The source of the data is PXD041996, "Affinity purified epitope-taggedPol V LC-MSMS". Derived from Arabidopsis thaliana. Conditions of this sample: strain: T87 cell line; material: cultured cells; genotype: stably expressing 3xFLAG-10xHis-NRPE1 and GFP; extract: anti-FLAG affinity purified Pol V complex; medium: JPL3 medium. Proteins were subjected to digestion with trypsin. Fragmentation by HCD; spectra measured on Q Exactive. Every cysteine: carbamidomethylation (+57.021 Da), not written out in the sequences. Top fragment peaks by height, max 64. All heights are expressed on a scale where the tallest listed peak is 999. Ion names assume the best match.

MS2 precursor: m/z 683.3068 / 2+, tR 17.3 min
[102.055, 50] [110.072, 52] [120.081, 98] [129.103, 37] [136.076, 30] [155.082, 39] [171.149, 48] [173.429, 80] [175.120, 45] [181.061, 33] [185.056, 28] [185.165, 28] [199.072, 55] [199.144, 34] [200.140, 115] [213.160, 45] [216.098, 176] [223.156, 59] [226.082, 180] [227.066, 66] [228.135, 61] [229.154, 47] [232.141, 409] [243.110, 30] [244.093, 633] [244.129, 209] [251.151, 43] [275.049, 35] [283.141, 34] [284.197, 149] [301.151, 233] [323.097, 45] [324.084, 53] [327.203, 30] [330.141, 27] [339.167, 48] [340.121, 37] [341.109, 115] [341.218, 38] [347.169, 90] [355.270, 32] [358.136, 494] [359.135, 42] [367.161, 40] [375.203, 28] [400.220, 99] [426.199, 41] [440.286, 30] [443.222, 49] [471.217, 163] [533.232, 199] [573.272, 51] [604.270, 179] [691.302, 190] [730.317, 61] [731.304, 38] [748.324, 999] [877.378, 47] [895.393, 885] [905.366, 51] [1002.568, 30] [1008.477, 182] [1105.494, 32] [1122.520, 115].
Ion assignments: 102.06 Imm-E; 120.08 Imm-F; 175.12 y1; 200.14 internal NL-CO; 216.10 a2; 226.08 b2-H2O; 227.07 b2-NH3; 228.14 internal NL; 232.14 y2; 244.09 b2; 330.14 a3; 341.11 b3-NH3; 347.17 y3; 358.14 b3; 375.20 internal NLF; 443.22 a4; 471.22 b4; 533.23 y5; 604.27 y6; 691.30 y7; 730.32 y8-H2O; 748.32 y8; 877.38 y9-H2O; 895.39 y9; 1008.48 y10; 1105.49 y11-NH3; 1122.52 y11
Top candidate: NENLFGSAGEDGR
Certainty: almost certain, 99%
Modifications: none
Elemental formula: C55H84N18O23
Precursor error: +2.5 ppm
Cleavages seen: 10 of 12